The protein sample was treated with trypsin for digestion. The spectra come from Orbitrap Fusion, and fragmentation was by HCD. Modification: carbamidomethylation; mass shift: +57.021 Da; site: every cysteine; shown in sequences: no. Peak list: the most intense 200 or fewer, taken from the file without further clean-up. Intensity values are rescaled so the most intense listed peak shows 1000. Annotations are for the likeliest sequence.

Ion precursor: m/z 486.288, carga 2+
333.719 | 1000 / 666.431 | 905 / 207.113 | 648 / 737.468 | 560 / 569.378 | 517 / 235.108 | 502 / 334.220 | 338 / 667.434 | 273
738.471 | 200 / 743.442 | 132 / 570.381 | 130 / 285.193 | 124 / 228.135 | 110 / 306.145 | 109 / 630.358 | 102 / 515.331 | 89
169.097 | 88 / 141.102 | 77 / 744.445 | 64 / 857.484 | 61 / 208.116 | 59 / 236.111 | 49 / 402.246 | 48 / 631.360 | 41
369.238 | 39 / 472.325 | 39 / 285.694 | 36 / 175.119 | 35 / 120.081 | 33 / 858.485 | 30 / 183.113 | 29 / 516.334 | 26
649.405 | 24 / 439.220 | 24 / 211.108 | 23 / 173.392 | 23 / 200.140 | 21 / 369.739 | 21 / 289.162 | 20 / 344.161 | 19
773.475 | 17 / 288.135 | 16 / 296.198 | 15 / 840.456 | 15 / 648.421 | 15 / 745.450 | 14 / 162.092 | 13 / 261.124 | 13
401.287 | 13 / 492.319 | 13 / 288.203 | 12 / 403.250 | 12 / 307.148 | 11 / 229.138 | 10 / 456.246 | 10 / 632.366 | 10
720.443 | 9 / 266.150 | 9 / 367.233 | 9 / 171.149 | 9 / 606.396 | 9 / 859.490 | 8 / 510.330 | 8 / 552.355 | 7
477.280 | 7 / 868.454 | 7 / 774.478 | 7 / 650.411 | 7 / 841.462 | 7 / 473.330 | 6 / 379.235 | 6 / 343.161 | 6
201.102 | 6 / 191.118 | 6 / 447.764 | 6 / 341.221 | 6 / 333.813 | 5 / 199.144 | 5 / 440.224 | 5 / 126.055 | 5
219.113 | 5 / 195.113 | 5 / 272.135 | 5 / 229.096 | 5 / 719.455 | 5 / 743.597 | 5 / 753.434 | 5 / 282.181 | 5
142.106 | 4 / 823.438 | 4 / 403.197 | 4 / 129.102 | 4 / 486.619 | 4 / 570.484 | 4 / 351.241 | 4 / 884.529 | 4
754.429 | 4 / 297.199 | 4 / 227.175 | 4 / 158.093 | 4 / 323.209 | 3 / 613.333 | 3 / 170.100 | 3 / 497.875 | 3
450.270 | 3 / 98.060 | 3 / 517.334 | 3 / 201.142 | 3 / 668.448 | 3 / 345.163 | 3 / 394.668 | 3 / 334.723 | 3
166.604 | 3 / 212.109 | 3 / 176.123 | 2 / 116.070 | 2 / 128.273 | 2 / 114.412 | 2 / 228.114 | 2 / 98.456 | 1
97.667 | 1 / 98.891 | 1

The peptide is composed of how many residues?
9 amino acid residues.

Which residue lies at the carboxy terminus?
Arginine [R].

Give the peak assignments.
175.119 (y1), 288.203 (y2), 401.287 (y3), 472.325 (y4), 569.378 (y5), 285.193 (y5++), 666.431 (y6), 333.719 (y6++), 737.468 (y7), 369.238 (y7++), 884.529 (y8), 235.108 (b2), 306.145 (b3), 403.197 (b4), 158.093 (y1-NH3), 552.355 (y5-NH3), 649.405 (y6-NH3), 720.443 (y7-NH3), 288.135 (b3-H2O), 207.113 (a2), 477.280 (p-H2O++), 141.102 (int. AP-CO), 169.097 (int. AP), 191.118 (int. FA-CO), 195.113 (int. PP), 219.113 (int. FA), 227.175 (int. IL), 266.150 (int. APP), 282.181 (int. PAI), 379.235 (int. PPAI), 492.319 (int. PPAIL), 120.081 (Imm-F), 142.106 (int. AP-CO M+1), 170.100 (int. AP M+1), 176.123 (y1 M+1), 208.116 (a2 M+1), 236.111 (b2 M+1), 285.694 (y5++ M+1), 307.148 (b3 M+1), 334.220 (y6++ M+1), 334.723 (y6++ M+2), 369.739 (y7++ M+1), 473.330 (y4 M+1), 570.381 (y5 M+1), 650.411 (y6-NH3 M+1), 667.434 (y6 M+1), 738.471 (y7 M+1)

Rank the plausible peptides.
SFAPPAILR (99%)

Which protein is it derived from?
NADH-quinone oxidoreductase subunit 5 (nqo5, A0A0D8FWJ9), residues 64 to 72.